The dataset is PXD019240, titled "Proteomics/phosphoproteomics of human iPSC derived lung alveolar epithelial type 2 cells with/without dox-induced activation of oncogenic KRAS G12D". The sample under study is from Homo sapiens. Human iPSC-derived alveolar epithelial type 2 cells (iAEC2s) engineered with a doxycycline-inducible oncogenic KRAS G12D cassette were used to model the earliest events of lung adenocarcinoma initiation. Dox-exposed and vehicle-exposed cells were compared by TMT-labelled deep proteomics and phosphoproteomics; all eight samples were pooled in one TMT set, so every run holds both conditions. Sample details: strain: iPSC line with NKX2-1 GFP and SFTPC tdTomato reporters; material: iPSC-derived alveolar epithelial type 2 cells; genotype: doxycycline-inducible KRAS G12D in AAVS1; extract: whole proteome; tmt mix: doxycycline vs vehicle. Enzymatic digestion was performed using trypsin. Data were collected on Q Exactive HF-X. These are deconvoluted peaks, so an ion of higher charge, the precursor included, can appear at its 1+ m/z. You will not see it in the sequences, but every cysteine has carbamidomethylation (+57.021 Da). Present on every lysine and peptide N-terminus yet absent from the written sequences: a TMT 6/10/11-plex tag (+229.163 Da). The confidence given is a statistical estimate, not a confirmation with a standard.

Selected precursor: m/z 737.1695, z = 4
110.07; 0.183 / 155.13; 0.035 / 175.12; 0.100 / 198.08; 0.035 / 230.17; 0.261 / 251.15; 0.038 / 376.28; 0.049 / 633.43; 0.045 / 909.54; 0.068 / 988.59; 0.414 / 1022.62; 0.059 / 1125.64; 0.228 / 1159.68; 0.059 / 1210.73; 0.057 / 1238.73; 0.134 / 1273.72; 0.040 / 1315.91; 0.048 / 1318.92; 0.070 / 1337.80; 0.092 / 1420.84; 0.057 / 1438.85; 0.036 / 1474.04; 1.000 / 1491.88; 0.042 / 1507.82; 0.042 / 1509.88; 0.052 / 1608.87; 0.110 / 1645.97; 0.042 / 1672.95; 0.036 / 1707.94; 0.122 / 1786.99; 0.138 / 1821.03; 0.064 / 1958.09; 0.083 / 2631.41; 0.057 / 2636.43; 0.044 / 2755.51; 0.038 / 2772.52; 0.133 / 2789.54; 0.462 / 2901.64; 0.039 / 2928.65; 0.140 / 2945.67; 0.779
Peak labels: y1 175.12 | y3 633.43 | y5 909.54 | y6 1022.62 | y7 1159.68 | y8 1273.72 | y10 1507.82 | y11 1608.87 | y12 1707.94 | y13 1821.03 | y14 1958.09 | b5 988.59 | b6 1125.64 | b7 1238.73 | b8 1337.80 | b9 1438.85 | b10 1509.88 | b11 1672.95 | b12 1786.99 | b9-H2O 1420.84 | b10-H2O 1491.88 | a7 1210.73 | prec 2945.67 | imm(H) 110.07 | whole tag 230.17
First choice: TANKDHLVTAYNHLFETKR
Estimated confidence: high, 99%
Modifications: only the fixed ones
Mass error: -0.1 ppm
Cleavages seen: 12 of 18
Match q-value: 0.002
Protein's organism: Homo sapiens
Neutral mass: 2944.649 Da